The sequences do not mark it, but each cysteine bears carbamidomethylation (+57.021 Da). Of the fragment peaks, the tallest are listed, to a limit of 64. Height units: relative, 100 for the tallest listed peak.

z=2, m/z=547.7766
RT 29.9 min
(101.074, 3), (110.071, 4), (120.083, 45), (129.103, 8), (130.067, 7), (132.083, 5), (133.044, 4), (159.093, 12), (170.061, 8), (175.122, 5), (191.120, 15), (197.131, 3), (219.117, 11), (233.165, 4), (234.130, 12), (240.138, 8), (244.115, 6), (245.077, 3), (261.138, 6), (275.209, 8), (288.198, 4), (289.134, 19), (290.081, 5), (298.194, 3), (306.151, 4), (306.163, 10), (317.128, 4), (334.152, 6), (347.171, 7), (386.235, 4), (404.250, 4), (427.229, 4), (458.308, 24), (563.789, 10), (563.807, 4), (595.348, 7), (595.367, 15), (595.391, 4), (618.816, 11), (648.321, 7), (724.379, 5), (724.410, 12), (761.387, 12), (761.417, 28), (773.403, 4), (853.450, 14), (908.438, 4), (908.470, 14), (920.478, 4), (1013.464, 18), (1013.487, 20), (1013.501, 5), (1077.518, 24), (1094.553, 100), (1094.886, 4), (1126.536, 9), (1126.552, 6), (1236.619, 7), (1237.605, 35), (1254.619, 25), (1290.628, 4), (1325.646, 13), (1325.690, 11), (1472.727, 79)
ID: WFLEDEKK
How sure: high, 99%
Elemental formula: C52H75N11O15; Calculated monoisotopic mass: 1093.5444 Da; Intensity explained: 31%; Bonds covered: 5 of 7; Source protein: Transcobalamin-2 (Tcn2, O88968); Location: 133-140; Species: Mus musculus; Residues whose order the peaks leave open: E4-D5
Marked peaks:
immonium F: 120.083
y1-H2O: 129.103
immonium W: 159.093
y2: 275.209
a2: 306.163
b2: 334.152
y3-H2O: 386.235
y3: 404.250
y5: 648.321
y6: 761.417
y7: 908.470
precursor: 1094.553

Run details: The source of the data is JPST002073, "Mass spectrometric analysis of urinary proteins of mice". The sample derives from Mus musculus. Conditions of this sample: material: urine. Proteolytic enzyme: trypsin. The instrument used was TripleTOF 5600.